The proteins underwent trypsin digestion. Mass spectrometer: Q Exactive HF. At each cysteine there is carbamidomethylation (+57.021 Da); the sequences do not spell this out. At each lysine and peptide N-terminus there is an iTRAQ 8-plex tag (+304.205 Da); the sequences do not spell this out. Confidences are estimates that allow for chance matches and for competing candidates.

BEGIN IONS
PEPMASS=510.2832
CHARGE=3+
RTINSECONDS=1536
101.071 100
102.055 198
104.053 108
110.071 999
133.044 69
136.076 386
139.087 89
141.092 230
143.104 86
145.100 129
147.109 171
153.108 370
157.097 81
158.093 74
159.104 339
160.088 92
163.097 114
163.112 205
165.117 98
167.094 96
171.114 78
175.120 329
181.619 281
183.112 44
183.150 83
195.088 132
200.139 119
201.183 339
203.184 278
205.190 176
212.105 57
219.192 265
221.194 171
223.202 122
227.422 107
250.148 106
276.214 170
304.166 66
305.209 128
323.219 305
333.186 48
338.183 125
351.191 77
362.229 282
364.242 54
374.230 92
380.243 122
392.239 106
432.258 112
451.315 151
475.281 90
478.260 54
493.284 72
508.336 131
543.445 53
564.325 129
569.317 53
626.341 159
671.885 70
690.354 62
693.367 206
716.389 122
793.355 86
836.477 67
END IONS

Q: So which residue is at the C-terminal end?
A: Arginine, R.

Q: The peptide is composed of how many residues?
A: 12 residues in total.

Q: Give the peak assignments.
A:
- y1, 175.12
- y3, 333.19
- y4, 432.26
- y5, 569.32
- y6, 626.34
- y8, 836.48
- b1, 392.24
- b2, 493.28
- b3, 564.33
- b4, 693.37
- y1-17, 158.09
- b2-18, 475.28
- imm(E), 102.06
- imm(H), 110.07

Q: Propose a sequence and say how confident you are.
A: STAEPLGHVSAR - 0.99

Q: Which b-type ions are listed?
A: b1, b2, b3 and b4.

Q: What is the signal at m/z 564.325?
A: That peak, m/z 564.325, is b3: the first 3 residues (STA), charge 1+.